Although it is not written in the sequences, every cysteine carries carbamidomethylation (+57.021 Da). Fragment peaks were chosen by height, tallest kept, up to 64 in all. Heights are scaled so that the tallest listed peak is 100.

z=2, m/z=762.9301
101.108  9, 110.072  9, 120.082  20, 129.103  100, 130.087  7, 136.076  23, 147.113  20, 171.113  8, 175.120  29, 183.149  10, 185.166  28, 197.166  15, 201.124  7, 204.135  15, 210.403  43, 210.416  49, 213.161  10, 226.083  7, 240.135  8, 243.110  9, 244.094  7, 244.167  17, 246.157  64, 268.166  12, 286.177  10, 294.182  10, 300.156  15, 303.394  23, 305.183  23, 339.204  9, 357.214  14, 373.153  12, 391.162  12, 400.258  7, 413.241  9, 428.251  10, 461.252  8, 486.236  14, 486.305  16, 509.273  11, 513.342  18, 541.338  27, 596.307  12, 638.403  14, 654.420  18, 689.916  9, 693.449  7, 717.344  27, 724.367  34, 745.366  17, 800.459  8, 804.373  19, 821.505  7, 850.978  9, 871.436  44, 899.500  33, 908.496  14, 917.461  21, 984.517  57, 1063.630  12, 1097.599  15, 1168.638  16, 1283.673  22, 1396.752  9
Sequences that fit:
1. KLDAIIFGASGFTGK 99%
Modifications: none | Intensity explained: 45% | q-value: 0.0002 | Species: Drosophila melanogaster | Observed mass: 1523.846 Da | Residues whose order the peaks leave open: G8-A9, G11-F12
What each peak is:
147.113 y1
204.135 y2
305.183 y3
509.273 y5
596.307 y6
724.367 y8
871.436 y9
984.517 y10
1097.599 y11
1168.638 y12
1283.673 y13
1396.752 y14
357.214 b3
428.251 b4
541.338 b5
654.420 b6
129.103 y1-H2O
130.087 y1-NH3
339.204 b3-H2O
101.108 a1
400.258 a4
513.342 a5
300.156 internal LDA
413.241 internal LDAI
120.082 immonium F

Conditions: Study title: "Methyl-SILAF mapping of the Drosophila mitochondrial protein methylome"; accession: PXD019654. Taxon: Drosophila melanogaster. Proteins were proteolysed with trypsin. Ions fragmented via HCD.